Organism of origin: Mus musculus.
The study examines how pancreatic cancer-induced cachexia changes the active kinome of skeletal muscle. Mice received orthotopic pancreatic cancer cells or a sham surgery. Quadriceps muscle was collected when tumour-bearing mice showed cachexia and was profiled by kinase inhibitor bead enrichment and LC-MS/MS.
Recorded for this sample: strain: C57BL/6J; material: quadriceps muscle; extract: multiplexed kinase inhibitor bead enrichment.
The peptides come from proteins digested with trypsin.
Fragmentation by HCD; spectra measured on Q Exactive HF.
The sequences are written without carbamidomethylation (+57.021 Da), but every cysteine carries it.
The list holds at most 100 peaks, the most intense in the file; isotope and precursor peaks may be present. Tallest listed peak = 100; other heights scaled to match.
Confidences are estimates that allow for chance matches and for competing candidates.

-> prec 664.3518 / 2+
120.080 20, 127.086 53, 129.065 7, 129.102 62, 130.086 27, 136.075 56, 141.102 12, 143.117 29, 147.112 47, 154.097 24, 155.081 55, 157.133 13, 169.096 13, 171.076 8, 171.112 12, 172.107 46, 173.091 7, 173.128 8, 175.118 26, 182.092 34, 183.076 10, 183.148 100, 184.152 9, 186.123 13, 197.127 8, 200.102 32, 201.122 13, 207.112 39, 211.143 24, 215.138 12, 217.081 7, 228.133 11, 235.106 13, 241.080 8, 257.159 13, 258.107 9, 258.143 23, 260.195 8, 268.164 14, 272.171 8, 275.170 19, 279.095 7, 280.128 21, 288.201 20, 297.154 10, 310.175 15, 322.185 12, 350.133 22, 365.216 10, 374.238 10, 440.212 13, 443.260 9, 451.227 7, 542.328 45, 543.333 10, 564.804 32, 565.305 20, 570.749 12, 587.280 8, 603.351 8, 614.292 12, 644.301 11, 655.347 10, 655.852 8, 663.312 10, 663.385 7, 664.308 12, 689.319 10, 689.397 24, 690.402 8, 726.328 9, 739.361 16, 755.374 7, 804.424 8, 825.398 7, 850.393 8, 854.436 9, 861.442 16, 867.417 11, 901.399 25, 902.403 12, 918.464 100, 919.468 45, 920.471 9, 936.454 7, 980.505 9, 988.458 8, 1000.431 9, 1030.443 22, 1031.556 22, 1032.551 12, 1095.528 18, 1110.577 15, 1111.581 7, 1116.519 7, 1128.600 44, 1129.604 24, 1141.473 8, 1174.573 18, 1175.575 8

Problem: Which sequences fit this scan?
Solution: QAPIGGDFPAVQK
Confidence: 99%

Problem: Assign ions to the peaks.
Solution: 120.080 [immonium F] | 129.102 [y1-H2O] | 130.086 [y1-NH3] | 147.112 [y1] | 172.107 [a2] | 182.092 [b2-H2O] | 183.076 [b2-NH3] | 200.102 [b2] | 228.133 [int(IGG)] | 257.159 [y2-H2O] | 258.143 [y2-NH3] | 268.164 [int(PIG)] | 275.170 [y2] | 280.128 [b3-NH3] | 297.154 [b3] | 374.238 [y3] | 440.212 [int(PIGGD)] | 451.227 [y9-NH3²⁺] | 542.328 [y5] | 543.333 [y5 iso1] | 564.804 [y11²⁺] | 565.305 [y11²⁺ iso1] | 587.280 [int(PIGGDF)] | 655.347 [precursor-H2O²⁺] | 655.852 [precursor-H2O²⁺ iso1] | 689.397 [y6] | 690.402 [y6 iso1] | 804.424 [y7] | 861.442 [y8] | 918.464 [y9] | 919.468 [y9 iso1] | 920.471 [y9 iso2] | 936.454 [b10-H2O] | 1031.556 [y10] | 1032.551 [y10 iso1] | 1128.600 [y11] | 1129.604 [y11 iso1]
Probably mixed in: AYDLQSDNLYK/2 at m/z 665.32, with 235.106 [b2] | 310.175 [y2] | 350.133 [b3] | 739.361 [y6] | 867.417 [y7] | 980.505 [y8] | 1095.528 [y9]